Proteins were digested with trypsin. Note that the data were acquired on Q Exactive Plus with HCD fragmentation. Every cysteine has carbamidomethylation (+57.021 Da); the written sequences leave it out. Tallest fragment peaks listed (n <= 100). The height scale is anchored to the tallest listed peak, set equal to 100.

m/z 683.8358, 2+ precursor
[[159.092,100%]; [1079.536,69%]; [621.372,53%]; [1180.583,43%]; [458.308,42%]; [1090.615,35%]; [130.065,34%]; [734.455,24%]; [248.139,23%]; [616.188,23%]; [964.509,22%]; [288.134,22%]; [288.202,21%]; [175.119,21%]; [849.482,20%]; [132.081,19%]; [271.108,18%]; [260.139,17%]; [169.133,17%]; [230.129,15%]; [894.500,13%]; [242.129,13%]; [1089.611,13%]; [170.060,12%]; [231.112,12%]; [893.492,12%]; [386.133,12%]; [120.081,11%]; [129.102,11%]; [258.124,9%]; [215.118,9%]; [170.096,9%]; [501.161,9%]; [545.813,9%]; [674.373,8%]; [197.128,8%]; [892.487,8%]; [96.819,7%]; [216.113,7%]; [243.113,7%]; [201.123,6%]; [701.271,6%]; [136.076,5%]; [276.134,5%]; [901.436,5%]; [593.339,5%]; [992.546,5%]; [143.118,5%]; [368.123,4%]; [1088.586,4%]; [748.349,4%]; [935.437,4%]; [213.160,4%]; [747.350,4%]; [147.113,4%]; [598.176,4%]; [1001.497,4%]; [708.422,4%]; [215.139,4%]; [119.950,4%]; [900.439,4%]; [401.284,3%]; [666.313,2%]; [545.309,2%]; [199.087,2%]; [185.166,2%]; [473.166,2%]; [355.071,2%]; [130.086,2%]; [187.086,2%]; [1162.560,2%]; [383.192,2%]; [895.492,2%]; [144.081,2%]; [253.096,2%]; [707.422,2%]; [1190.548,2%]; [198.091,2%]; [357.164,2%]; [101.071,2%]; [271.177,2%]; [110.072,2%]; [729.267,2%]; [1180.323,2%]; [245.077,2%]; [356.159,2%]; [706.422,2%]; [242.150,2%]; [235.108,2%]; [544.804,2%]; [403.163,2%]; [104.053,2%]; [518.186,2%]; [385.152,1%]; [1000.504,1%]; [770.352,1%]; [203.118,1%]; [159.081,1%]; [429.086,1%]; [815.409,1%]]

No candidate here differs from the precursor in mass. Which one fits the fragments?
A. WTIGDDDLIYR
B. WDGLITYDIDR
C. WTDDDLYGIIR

Answer: C
Counting the matched b and y ions gives 4 for A, 2 for B and 13 for C.

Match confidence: almost certain
What each peak is: 136.076: Imm-Y, 159.092: Imm-W, 175.119: y1+, 260.139: a2+, 271.177: y2-NH3+, 288.134: b2+, 288.202: y2+, 385.152: b3-H2O+, 401.284: y3+, 403.163: b3+, 458.308: y4+, 518.186: b4+, 621.372: y5+, 734.455: y6+, 849.482: y7+, 964.509: y8+, 1079.536: y9+, 1180.583: y10+